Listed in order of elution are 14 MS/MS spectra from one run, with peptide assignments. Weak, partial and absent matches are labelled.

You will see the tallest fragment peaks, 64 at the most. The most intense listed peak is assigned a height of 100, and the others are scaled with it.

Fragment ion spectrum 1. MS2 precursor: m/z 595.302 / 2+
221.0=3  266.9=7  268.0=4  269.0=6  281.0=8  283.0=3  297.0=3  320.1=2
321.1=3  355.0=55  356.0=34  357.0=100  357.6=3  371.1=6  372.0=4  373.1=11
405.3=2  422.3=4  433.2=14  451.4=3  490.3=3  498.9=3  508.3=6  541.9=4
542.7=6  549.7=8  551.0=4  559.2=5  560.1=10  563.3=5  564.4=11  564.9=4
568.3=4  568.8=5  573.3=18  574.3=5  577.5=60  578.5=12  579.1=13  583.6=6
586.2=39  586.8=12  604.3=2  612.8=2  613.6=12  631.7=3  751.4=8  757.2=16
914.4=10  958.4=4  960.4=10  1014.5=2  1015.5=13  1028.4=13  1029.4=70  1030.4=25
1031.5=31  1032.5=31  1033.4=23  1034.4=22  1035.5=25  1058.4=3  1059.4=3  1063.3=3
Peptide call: [TMTpro]-QGTC[Carbamidomethyl]YTR
Confidence: likely
Other possibilities: none found
Marked peaks: y6 (757.2) | b1 (433.2) | b2 (490.3) | b4 (751.4) | b5 (914.4) | b6 (1015.5) | b3-18 (573.3) | a1 (405.3) | a3 (563.3) | parent-18^2+ (586.2)

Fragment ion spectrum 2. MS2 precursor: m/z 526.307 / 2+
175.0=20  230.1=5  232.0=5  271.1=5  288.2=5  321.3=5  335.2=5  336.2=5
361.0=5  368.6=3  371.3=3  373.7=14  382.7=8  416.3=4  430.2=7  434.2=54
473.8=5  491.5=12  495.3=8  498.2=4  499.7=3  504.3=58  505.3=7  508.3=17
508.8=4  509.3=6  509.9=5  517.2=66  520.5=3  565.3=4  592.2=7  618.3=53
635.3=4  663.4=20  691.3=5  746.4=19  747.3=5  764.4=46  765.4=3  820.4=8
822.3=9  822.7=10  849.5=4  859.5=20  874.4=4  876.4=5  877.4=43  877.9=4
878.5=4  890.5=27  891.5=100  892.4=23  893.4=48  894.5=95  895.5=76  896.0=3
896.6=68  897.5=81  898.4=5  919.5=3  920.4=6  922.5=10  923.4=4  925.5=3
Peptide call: [TMTpro]-ETGATIR
Confidence: probable
Other possibilities: none found
Marked peaks: y1 (175.0) | y2 (288.2) | y6 (618.3) | b1 (434.2) | b3 (592.2) | b4 (663.4) | b5 (764.4) | b6 (877.4) | y2-17 (271.1) | b5-18 (746.4) | b6-18 (859.5) | a4 (635.3) | a6 (849.5) | b5-18 M+1 (747.3) | b5 M+1 (765.4)

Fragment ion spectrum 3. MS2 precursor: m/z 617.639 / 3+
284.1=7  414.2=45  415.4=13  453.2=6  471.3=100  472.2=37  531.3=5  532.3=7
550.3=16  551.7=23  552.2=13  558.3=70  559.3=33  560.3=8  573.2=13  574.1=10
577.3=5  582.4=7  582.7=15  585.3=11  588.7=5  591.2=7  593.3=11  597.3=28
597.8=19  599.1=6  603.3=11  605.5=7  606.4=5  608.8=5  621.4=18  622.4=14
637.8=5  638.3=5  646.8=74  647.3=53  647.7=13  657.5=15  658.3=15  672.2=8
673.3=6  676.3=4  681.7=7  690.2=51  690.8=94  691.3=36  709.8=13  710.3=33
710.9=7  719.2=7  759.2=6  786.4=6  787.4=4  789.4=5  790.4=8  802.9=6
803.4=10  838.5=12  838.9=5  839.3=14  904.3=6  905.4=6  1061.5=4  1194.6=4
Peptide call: [TMTpro]-GSTAPADC[Carbamidomethyl]EVSGPAAR at M+1
Confidence: probable
Other possibilities: none found
Marked peaks: y4 (414.2) | y5 (471.3) | y6 (558.3) | y7 (657.5) | y8 (786.4) | y10 (1061.5) | y10^2+ (531.3) | b3 (550.3) | b4 (621.4) | b6 (789.4) | b9^2+ (597.3) | b10^2+ (646.8) | b11^2+ (690.8) | b14^2+ (802.9) | b15^2+ (838.5) | b3-18 (532.3) | b4-18 (603.3) | b10-18^2+ (637.8) | b12-18^2+ (709.8) | y4 M+1 (415.4) | y5 M+1 (472.2) | y6 M+1 (559.3) | y8 M+1 (787.4)

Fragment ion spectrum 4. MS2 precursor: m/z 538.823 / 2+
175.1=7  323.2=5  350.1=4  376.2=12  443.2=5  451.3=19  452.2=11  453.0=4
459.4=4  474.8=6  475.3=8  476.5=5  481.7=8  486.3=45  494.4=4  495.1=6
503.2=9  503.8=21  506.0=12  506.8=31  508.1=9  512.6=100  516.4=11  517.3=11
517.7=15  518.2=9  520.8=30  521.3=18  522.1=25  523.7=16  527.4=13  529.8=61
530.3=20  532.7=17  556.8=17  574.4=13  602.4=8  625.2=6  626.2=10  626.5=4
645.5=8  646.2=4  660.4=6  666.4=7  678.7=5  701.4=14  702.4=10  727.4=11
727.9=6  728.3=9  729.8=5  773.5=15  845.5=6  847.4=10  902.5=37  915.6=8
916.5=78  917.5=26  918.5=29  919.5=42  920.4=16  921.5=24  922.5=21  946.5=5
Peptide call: [TMTpro]-AVVAGAER
Confidence: probable
Other possibilities: none found
Marked peaks: y1 (175.1) | y5 (503.2) | y6 (602.4) | y7 (701.4) | b1 (376.2) | b2 (475.3) | b3 (574.4) | b4 (645.5) | b6 (773.5) | b7 (902.5) | y5-17 (486.3) | parent-18^2+ (529.8)

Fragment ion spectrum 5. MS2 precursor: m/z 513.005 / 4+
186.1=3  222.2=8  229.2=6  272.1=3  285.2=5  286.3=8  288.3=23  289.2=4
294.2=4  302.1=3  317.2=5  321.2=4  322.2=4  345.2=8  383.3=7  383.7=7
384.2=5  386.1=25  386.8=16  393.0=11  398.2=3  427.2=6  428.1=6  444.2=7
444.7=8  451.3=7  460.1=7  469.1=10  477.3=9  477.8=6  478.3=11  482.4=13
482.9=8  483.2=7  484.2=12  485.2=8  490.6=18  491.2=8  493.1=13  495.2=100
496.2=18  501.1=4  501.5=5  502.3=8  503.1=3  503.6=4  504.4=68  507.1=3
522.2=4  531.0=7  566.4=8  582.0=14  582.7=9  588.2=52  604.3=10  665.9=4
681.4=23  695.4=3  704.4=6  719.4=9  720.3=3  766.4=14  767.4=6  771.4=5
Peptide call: no reliable match

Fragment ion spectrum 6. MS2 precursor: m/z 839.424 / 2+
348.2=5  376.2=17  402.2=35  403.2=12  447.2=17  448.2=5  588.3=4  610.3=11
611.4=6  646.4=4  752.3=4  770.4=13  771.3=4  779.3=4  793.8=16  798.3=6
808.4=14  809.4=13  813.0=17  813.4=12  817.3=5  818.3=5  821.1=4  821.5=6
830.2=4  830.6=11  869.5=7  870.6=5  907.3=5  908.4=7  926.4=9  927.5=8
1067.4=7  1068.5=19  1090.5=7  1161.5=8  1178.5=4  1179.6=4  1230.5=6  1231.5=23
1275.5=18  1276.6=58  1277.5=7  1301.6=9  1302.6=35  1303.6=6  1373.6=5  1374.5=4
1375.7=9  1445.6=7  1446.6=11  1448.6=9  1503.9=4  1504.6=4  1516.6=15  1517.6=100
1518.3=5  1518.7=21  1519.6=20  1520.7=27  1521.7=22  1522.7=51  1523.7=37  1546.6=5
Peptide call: [TMTpro]-AAYC[Carbamidomethyl]VGYADVAGR at M+1
Confidence: probable
Other possibilities: none found
Marked peaks: y4 (402.2) | y6 (588.3) | y8 (808.4) | y9 (907.3) | y10 (1067.4) | y11 (1230.5) | y12 (1301.6) | b1 (376.2) | b2 (447.2) | b3 (610.3) | b4 (770.4) | b5 (869.5) | b6 (926.4) | b9 (1275.5) | b11 (1445.6) | b4-18 (752.3) | b6-18 (908.4) | a1 (348.2) | y4 M+1 (403.2) | b2 M+1 (448.2) | b3 M+1 (611.4) | b4 M+1 (771.3)

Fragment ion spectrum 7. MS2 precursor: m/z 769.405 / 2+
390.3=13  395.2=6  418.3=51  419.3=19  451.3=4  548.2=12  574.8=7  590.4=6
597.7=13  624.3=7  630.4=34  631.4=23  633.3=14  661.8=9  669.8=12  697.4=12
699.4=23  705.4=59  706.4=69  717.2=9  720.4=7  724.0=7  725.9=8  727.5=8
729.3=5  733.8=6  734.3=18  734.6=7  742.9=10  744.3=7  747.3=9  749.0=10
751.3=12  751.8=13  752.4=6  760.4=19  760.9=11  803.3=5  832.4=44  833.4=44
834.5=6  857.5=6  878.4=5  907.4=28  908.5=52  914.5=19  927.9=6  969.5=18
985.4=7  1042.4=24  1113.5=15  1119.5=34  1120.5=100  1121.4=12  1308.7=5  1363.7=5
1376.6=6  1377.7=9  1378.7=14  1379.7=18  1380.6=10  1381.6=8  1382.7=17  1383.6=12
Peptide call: no confident match

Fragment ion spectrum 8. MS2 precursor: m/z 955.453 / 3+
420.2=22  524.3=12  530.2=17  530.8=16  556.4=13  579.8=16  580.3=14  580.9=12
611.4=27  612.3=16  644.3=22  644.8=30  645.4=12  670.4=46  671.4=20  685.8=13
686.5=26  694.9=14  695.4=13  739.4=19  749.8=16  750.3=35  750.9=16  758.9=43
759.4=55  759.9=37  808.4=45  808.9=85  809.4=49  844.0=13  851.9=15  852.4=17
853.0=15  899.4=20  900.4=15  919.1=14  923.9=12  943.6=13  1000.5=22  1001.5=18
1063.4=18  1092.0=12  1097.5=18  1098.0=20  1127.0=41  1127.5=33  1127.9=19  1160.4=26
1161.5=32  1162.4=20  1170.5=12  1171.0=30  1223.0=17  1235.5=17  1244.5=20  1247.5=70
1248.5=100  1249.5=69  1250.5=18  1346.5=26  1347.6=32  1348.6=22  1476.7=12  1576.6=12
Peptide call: unassigned

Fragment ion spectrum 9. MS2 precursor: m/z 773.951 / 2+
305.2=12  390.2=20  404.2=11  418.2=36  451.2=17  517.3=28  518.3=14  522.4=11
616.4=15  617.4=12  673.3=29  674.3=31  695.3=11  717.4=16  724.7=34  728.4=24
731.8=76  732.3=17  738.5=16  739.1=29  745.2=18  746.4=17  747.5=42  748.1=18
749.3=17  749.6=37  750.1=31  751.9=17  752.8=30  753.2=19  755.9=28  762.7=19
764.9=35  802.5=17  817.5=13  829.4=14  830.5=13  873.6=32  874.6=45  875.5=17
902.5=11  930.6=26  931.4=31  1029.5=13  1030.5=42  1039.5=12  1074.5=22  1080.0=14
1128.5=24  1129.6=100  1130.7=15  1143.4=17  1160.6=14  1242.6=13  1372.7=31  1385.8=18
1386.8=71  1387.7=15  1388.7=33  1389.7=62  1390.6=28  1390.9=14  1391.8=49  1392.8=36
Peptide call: no peptide assigned

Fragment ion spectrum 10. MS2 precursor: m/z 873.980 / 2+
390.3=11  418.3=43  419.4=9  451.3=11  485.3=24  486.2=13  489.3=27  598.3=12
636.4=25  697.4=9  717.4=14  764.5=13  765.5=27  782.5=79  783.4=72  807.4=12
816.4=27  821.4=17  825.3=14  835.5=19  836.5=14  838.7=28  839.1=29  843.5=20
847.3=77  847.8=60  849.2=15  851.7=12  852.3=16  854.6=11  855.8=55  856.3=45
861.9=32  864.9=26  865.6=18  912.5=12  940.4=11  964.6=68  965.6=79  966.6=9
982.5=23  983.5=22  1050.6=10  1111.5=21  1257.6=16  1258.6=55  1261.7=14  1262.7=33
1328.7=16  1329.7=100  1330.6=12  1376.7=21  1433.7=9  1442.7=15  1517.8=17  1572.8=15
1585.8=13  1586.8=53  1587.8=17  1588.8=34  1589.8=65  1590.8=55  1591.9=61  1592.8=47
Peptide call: no confident match

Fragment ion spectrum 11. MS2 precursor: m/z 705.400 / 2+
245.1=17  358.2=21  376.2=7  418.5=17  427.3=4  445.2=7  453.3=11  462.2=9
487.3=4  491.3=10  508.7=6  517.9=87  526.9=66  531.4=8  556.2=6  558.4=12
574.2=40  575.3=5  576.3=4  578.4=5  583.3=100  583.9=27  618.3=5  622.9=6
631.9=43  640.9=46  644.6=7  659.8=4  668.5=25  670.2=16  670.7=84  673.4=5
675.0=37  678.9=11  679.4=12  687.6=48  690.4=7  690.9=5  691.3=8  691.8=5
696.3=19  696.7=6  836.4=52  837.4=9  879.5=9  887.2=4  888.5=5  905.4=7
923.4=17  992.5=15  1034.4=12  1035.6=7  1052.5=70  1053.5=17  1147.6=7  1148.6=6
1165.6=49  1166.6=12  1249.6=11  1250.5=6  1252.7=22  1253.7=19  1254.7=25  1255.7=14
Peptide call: no reliable match

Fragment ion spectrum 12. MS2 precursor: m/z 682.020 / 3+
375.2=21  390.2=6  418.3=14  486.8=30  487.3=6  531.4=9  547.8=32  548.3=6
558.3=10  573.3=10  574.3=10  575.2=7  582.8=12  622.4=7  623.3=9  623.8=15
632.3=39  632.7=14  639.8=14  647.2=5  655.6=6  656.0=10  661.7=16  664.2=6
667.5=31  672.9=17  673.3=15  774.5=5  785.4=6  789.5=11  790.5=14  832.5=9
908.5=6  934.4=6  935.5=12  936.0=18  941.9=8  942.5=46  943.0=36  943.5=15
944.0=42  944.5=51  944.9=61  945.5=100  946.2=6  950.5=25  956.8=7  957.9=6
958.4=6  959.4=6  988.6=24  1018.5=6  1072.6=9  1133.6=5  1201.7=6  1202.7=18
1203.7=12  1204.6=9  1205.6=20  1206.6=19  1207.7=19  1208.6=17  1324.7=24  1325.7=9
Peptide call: unidentified

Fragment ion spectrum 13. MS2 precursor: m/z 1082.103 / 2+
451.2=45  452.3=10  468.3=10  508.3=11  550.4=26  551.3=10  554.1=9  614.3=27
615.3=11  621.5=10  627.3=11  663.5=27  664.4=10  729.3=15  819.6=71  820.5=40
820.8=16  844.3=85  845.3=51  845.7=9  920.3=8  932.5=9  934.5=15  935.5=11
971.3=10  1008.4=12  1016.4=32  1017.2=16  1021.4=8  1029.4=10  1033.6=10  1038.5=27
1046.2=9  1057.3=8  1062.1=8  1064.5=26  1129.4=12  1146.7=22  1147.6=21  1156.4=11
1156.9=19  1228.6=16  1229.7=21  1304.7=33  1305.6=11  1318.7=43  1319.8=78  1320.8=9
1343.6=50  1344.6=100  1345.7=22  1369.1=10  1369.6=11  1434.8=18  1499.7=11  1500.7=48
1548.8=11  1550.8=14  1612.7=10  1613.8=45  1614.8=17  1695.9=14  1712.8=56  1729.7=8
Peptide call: unidentified

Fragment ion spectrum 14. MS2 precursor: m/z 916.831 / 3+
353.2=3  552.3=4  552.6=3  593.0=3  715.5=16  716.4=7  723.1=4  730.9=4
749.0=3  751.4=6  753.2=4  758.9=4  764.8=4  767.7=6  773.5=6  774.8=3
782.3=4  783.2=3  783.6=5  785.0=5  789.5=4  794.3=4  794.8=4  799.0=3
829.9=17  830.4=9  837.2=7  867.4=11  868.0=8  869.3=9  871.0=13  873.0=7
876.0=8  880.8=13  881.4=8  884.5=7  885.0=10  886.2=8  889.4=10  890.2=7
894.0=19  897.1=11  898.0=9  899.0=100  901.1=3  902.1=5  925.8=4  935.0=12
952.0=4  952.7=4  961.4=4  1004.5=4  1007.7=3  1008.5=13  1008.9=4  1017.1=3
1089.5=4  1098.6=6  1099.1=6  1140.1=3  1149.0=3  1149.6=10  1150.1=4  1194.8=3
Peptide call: no confident match

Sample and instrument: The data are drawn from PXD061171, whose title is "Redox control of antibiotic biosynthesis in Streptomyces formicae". Sampled organism(s): Streptomyces formicae. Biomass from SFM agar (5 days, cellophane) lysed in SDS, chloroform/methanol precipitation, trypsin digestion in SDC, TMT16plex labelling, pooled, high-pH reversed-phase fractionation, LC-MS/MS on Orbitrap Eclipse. The sample: material: whole-cell biomass; medium: SFM agar; time: 5 days growth. The protein sample was treated with trypsin for digestion. Acquired on Orbitrap Eclipse with CID. The fragment scans are low resolution (about ±0.5 m/z).